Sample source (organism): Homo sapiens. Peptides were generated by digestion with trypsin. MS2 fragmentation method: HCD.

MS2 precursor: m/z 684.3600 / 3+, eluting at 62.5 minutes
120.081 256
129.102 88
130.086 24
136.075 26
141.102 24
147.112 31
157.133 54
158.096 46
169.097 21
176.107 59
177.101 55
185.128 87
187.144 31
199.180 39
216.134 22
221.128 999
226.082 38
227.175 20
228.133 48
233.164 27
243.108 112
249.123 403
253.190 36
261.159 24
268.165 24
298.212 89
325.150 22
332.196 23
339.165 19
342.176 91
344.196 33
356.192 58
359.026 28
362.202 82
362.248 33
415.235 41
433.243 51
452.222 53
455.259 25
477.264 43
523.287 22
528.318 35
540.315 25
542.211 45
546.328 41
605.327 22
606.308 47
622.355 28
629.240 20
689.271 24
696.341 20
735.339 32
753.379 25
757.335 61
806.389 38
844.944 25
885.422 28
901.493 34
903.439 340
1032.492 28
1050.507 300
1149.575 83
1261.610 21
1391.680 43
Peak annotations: 221.128 a2, 249.123 b2, 903.439 y8, 1050.507 y9, 120.081 immonium F, 243.108 internal NQ, 342.176 internal NQV, 298.212 internal LAL, 129.102 y1-H2O, 185.128 internal LA, 1149.575 y10, 362.202 b3, 356.192 internal INQ, 157.133 internal LA-CO, 452.222 y8^2, 433.243 b4, 228.133 internal IN, 606.308 y5, 542.211 internal PAEED, 477.264 y4, 1391.680 y12, 546.328 b5, 415.235 b4-H2O, 199.180 internal LI-CO, 806.389 y7, 528.318 b5-H2O, 901.493 y16^2, 344.196 b3-H2O, 147.112 y1, 885.422 y8-H2O, 1032.492 y9-H2O, 233.164 internal FL-CO, 455.259 internal INQV, 844.944 y15^2, 261.159 internal FL, 141.102 internal PA-CO, 130.086 y1-NH3, 332.196 internal FLA, 216.134 internal SK, 169.097 internal PA, 227.175 internal LI, 629.240 internal PAEEDS, 696.341 y12^2
Sequence: TFLALINQVFPAEEDSKK with an M+1 precursor (85%)
Mods: none
Molecular formula: C94H148N22O29
Monoisotopic mass: 2049.0783 Da
Taxon: Homo sapiens
Observed mass: 2050.058 Da (M+1 peak)
Stretches of unproven order: T1-F2, N7-Q8, A12-E13, D15-K17